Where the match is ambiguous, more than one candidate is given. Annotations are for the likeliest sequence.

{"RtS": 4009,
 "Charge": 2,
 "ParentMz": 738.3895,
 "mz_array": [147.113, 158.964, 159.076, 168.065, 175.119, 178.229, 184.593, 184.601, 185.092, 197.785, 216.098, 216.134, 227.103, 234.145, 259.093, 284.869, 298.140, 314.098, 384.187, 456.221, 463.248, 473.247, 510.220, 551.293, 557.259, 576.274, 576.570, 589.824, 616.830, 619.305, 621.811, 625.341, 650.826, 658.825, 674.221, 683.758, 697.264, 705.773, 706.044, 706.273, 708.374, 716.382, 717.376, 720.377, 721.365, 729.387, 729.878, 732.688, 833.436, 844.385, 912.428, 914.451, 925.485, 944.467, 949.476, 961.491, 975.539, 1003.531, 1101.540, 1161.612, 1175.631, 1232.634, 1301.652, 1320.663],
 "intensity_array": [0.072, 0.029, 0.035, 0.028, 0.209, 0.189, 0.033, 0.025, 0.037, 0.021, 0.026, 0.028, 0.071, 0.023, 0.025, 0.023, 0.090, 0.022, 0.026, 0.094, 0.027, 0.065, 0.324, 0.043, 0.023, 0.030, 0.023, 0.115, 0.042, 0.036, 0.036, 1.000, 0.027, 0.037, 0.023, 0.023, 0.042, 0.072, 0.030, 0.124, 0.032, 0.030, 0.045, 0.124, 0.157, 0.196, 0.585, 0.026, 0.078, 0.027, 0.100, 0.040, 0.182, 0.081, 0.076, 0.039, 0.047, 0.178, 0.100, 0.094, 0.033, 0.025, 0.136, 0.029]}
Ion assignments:
  175.119 y1
  473.247 y4
  925.485 y9
  463.248 y9 2+
  589.824 y11 2+
  625.341 y12 2+
  227.103 b2
  298.140 b3
  551.293 b5
  1003.531 b10
  1301.652 b13
  456.221 y4-NH3
  1161.612 y11-NH3
  616.830 y12-NH3 2+
  975.539 a10
  729.387 precursor-H2O 2+
  729.878 precursor-NH3 2+
  185.092 internal PS
Peptide matches: {"PEAPRPQGGLPSNR": "probable, 90%"}
PTMs: none | Formula: C62H102N22O20 | Calculated mass: 1474.7641 Da | Intensity explained: 56% | Cleavages seen: 5 of 13 | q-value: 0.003 | Species: Mus musculus | Measured neutral mass: 1474.764 Da | Specificity: one end was not made by the enzyme | Stretches of unproven order: P1-E2, P4-R5, P6-L10, P11-N13

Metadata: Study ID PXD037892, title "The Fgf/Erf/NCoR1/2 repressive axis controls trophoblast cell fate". The sample was prepared from Mus musculus. Recorded for this sample: strain: TSGFP trophoblast stem cell line; material: trophoblast stem cells; genotype: Tbl1x-3xFlag overexpression; treatment: PD0325901; dose: 3 µM; extract: anti-FLAG co-immunoprecipitation of nuclear extract, on-bead digest; method: Orbitrap Fusion Lumos. The enzyme used for digestion was trypsin. Spectra were acquired by HCD fragmentation.